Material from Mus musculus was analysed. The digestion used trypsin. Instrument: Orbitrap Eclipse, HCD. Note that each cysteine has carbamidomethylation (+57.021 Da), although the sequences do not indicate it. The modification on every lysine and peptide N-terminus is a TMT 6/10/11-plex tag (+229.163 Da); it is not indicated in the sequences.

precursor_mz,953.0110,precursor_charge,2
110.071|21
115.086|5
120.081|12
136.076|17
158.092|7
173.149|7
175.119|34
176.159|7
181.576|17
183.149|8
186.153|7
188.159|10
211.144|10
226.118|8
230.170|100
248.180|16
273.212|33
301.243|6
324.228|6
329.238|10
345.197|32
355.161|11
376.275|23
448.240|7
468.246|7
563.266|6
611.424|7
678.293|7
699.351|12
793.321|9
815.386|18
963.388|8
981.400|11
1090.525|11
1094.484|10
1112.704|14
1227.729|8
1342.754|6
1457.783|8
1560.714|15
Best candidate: W[+31.9898]DDDSTIVTPIILR
Confidence: probable
PTMs: dioxidation on W1; Chemical formula: C82[13C]4H138N19[15N]O28; Theoretical neutral mass: 1904.0094 Da; Mass error: -1.0 ppm; Explained intensity: 43%; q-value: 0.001; Order not fixed by the main ion series: S5-T6, V8-T9, P10-L13
Assignments: {"y1": 175.119, "y5": 611.424, "y10": 1112.704, "y11": 1227.729, "y12": 1342.754, "y13": 1457.783, "b1": 448.240, "b2": 563.266, "b3": 678.293, "b4": 793.321, "b6": 981.400, "b7": 1094.484, "y1-NH3": 158.092, "b6-H2O": 963.388, "PII internal": 324.228, "whole tag": 230.170}